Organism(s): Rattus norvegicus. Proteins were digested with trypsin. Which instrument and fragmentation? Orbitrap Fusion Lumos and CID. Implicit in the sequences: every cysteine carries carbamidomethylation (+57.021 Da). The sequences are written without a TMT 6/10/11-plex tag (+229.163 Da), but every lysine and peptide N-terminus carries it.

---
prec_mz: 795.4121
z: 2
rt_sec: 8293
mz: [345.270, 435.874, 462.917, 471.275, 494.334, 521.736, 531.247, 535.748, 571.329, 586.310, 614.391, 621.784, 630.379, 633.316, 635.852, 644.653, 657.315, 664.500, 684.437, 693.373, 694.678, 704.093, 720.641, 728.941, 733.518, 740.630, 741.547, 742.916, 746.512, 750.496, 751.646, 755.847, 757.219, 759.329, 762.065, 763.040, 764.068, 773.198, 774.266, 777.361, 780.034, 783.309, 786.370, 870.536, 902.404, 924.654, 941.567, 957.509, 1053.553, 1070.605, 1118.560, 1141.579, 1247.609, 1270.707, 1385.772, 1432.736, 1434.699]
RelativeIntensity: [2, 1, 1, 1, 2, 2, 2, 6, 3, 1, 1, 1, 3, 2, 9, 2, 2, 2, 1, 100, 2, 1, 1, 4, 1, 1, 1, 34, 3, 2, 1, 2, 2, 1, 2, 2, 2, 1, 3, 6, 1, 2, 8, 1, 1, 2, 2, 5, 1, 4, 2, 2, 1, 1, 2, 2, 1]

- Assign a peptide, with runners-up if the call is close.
  IERELAEAEDVS (0.99)

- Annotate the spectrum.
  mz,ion
471.28,b6++
571.33,b8++
635.85,b9++
693.37,b10++
742.92,b11++
870.54,b5
941.57,b6
1053.55,b7-NH3
1070.61,b7
1118.56,y10
1247.61,y11
1270.71,b9
1385.77,b10

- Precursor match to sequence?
  m/z calculated: 795.4146. Resulting error: -3.2 ppm.

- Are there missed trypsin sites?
  1, C-terminal to R3.

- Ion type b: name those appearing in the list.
  b5, b6, b7, b8, b9, b10 and b11.

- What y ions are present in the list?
  y10 and y11.